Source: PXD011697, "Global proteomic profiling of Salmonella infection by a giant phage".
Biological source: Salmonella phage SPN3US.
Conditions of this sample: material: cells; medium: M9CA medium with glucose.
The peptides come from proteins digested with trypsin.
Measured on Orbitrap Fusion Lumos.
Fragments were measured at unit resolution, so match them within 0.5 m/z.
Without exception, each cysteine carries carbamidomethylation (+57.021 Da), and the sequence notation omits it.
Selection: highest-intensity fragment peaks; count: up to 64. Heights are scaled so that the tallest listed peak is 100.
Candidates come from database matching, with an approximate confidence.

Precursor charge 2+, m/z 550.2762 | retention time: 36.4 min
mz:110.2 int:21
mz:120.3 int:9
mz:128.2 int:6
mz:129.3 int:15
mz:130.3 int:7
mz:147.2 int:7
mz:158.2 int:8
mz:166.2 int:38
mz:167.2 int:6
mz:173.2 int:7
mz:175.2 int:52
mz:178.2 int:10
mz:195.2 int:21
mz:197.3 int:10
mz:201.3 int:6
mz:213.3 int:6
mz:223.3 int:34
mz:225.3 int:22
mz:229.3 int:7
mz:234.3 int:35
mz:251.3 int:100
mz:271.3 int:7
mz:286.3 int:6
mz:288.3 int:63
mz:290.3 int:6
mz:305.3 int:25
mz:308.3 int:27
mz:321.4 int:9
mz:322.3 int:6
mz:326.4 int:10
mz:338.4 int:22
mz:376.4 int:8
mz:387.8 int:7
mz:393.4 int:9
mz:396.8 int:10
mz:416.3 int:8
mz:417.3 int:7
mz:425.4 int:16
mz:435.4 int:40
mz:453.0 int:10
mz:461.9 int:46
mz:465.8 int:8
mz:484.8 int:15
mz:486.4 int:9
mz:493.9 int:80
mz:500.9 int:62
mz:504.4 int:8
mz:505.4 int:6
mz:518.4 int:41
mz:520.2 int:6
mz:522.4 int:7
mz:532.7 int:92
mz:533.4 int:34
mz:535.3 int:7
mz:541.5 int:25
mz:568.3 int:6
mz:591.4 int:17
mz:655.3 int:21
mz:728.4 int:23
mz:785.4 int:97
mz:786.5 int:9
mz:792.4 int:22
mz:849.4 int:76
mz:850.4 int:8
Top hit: LHGHSFM(ox)VR [99%]
Chemical formula: C48H74N16O12S | Theoretical neutral mass: 1098.5393 Da | Precursor error: -1.3 ppm | Intensity explained: 37% | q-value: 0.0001 | Neutral mass: 1098.538 Da | Order taken from the database: F6-V8
Matched peaks:
mz:110.2 int:21 [immonium H]
mz:120.3 int:9 [immonium F]
mz:128.2 int:6 [?]
mz:129.3 int:15 [?]
mz:130.3 int:7 [?]
mz:147.2 int:7 [?]
mz:158.2 int:8 [y1-NH3]
mz:166.2 int:38 [?]
mz:167.2 int:6 [?]
mz:173.2 int:7 [?]
mz:175.2 int:52 [y1]
mz:178.2 int:10 [?]
mz:195.2 int:21 [?]
mz:197.3 int:10 [?]
mz:201.3 int:6 [?]
mz:213.3 int:6 [?]
mz:223.3 int:34 [a2]
mz:225.3 int:22 [?]
mz:229.3 int:7 [?]
mz:234.3 int:35 [?]
mz:251.3 int:100 [b2]
mz:271.3 int:7 [?]
mz:286.3 int:6 [?]
mz:288.3 int:63 [?]
mz:290.3 int:6 [b3-H2O]
mz:305.3 int:25 [?]
mz:308.3 int:27 [b3]
mz:321.4 int:9 [?]
mz:322.3 int:6 [?]
mz:326.4 int:10 [?]
mz:338.4 int:22 [?]
mz:376.4 int:8 [?]
mz:387.8 int:7 [y6-H2O++]
mz:393.4 int:9 [?]
mz:396.8 int:10 [y6++]
mz:416.3 int:8 [?]
mz:417.3 int:7 [?]
mz:425.4 int:16 [y7++]
mz:435.4 int:40 [?]
mz:453.0 int:10 [?]
mz:461.9 int:46 [?]
mz:465.8 int:8 [?]
mz:484.8 int:15 [?]
mz:486.4 int:9 [?]
mz:493.9 int:80 [y8++]
mz:500.9 int:62 [?]
mz:504.4 int:8 [a5]
mz:505.4 int:6 [?]
mz:518.4 int:41 [?]
mz:520.2 int:6 [?]
mz:522.4 int:7 [?]
mz:532.7 int:92 [?]
mz:533.4 int:34 [?]
mz:535.3 int:7 [?]
mz:541.5 int:25 [precursor-H2O++]
mz:568.3 int:6 [y4]
mz:591.4 int:17 [?]
mz:655.3 int:21 [y5]
mz:728.4 int:23 [?]
mz:785.4 int:97 [?]
mz:786.5 int:9 [?]
mz:792.4 int:22 [y6]
mz:849.4 int:76 [y7]
mz:850.4 int:8 [y7 13C]